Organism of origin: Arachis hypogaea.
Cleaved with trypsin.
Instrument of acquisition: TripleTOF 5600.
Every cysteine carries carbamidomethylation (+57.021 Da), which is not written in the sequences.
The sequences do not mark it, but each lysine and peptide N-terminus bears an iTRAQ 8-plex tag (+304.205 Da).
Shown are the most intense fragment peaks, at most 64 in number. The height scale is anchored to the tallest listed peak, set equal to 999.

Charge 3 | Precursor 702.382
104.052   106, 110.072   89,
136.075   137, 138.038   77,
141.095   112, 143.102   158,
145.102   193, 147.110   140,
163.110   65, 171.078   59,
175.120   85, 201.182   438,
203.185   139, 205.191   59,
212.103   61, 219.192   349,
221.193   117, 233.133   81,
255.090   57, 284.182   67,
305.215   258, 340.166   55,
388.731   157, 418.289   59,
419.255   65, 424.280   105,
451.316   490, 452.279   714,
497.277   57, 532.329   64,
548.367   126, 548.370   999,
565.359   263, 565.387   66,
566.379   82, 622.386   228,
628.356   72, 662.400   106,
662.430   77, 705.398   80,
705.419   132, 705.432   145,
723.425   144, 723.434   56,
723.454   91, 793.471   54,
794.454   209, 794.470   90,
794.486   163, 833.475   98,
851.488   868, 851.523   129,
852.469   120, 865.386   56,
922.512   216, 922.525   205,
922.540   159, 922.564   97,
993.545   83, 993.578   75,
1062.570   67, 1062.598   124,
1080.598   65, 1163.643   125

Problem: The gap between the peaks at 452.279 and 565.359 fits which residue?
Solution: A difference of 113.080 is observed; it matches leucine or isoleucine (L/I), residue mass 113.084.

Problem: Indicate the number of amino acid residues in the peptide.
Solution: 15 amino acid residues.

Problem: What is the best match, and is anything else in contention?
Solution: FIGTAGAASTMMNPK
ID confidence: firm, 99%

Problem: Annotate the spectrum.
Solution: [(104.05, "imm M"), (212.10, "int(NP)"), (424.28, "a1"), (451.32, "y1"), (452.28, "b1"), (548.37, "y2"), (565.36, "b2"), (622.39, "b3"), (705.42, "b4-H2O"), (723.43, "b4"), (794.47, "b5"), (833.48, "b6-H2O"), (851.49, "b6"), (922.53, "b7"), (993.58, "b8"), (1062.60, "b9-H2O"), (1080.60, "b9"), (1163.64, "b10-H2O")]

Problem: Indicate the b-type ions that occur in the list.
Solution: b1, b2, b3, b4, b5, b6, b7, b8 and b9.